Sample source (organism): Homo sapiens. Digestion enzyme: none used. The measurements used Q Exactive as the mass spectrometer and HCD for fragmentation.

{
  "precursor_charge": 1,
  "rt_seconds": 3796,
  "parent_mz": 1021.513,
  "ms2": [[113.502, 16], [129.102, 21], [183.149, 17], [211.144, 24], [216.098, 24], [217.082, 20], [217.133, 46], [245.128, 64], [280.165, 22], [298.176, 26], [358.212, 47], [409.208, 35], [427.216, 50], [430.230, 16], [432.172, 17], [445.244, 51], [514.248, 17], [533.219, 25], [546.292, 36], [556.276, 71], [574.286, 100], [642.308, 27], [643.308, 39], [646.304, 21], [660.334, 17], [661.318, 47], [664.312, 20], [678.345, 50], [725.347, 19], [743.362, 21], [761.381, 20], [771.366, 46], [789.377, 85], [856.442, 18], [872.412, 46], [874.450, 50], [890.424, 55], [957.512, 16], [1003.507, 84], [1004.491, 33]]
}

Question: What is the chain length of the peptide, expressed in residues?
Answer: Number of residues: 9.

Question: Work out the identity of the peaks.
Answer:
| m/z | ion |
|---|---|
| 664.312 | y6 |
| 874.450 | y8 +PL |
| 245.128 | b2 +FP |
| 358.212 | b3 +L |
| 445.244 | b4 +S |
| 574.286 | b5 +E |
| 661.318 | b6 +S |
| 789.377 | b7 +Q |
| 890.424 | b8 +T |
| 430.230 | y4-H2O |
| 646.304 | y6-H2O |
| 856.442 | y8-H2O |
| 556.276 | b5-H2O |
| 643.308 | b6-H2O |
| 771.366 | b7-H2O |
| 872.412 | b8-H2O |
| 217.133 | a2 |
| 546.292 | a5 |
| 761.381 | a7 |
| 1003.507 | precursor-H2O |
| 1004.491 | precursor-NH3 |
| 183.149 | int. PL-CO |
| 211.144 | int. PL |
| 216.098 | int. SQ |
| 217.082 | int. SE |
| 280.165 | int. PLS-H2O |
| 298.176 | int. PLS |
| 427.216 | int. PLSE |
| 432.172 | int. SESQ |
| 514.248 | int. PLSES |
| 642.308 | int. PLSESQ |

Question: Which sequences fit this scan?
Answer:
- FPLSESQTL: 90%

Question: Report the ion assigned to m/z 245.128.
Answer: It is b2 at m/z 245.128: the first 2 residues (FP), charge 1+.

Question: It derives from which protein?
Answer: GON-4-like protein (GON4L, Q3T8J9), residues 1083 to 1091; the same sequence is also encoded elsewhere (other genes: 1).

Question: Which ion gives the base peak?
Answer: That's b5 at m/z 574.286, in other words the first 5 residues (FPLSE), charge 1+.

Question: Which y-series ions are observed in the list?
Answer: y6 and y8.